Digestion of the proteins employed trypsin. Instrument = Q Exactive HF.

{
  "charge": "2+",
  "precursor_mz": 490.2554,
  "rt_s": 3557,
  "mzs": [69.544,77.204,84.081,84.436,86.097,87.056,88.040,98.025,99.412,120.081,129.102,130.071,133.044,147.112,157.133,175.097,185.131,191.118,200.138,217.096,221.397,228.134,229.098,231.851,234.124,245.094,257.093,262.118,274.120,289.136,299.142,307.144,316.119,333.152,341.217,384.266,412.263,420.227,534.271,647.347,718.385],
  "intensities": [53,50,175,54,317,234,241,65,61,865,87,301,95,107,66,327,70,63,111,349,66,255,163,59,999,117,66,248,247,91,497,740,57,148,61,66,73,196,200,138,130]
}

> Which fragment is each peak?
147.112 y1 +K
307.144 y2 +C(+57.02)
420.227 y3 +I
534.271 y4 +N
647.347 y5 +L
718.385 y6 +A
262.118 b2 +NF
333.152 b3 +A
129.102 y1-H2O
245.094 b2-NH3
87.056 a1
234.124 a2
200.138 internal-LN-CO
228.134 internal-LN
274.120 internal-IC(+57.02)
341.217 internal-LNI
84.081 imm K-NH3
86.097 imm L/I
120.081 imm F
133.044 imm C(cam)

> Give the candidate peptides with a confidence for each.
NFALNIC(+57.02)K
Conf.: confident

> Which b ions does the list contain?
b2 and b3.

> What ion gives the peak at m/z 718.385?
Identity of m/z 718.385: y6 - the last 6 residues (ALNICK), charge 1+.